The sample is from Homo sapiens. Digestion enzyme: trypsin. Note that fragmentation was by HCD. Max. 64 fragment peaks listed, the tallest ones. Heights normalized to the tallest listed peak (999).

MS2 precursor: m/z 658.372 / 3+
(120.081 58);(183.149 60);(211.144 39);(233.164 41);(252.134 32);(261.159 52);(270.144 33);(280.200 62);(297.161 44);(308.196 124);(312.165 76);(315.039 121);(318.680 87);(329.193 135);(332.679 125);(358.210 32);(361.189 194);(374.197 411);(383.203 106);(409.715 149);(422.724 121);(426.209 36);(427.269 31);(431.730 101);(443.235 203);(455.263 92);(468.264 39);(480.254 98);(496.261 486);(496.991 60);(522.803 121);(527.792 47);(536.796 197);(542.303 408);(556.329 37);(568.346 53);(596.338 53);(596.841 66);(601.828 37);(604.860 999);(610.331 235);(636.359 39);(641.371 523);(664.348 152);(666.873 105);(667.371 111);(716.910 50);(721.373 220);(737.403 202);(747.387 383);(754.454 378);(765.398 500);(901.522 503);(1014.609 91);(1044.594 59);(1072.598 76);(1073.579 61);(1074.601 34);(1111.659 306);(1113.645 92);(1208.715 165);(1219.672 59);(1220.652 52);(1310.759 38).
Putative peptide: RTTHPATPPIFLVVNPGR (99%)
Modified residues: none; Calculated mass: 1972.1007 Da; Source protein: CMRF35-like molecule 2 (CD300E, Q496F6); Location: 136-153; Neutral mass: 1972.094 Da; Residues the ladder does not order: R1-H4, P16-R18
Fragment annotation:
y3	329.193
y4	443.235
y5	542.303
y6	641.371
y7	754.454
y8	901.522
y9	1014.609
y10	1111.659
y10²⁺	556.329
y11	1208.715
y11²⁺	604.860
b4	496.261
b5²⁺	297.161
b6	664.348
b6²⁺	332.679
b7	765.398
b7²⁺	383.203
b8²⁺	431.730
b9²⁺	480.254
b10²⁺	536.796
b11²⁺	610.331
b12²⁺	666.873
y3-NH3	312.165
y4-NH3	426.209
b7-H2O	747.387
b7-H2O²⁺	374.197
b8-H2O²⁺	422.724
b10-H2O²⁺	527.792
a4	468.264
a6	636.359
a7	737.403
int PI-CO	183.149
int PI	211.144
int IF-CO	233.164
int PAT-H2O	252.134
int IF	261.159
int PAT	270.144
int PPI	308.196
int PIF	358.210
int PPIF	455.263
int PPIFL	568.346
imm(F)	120.081
b12²⁺ M+1	667.371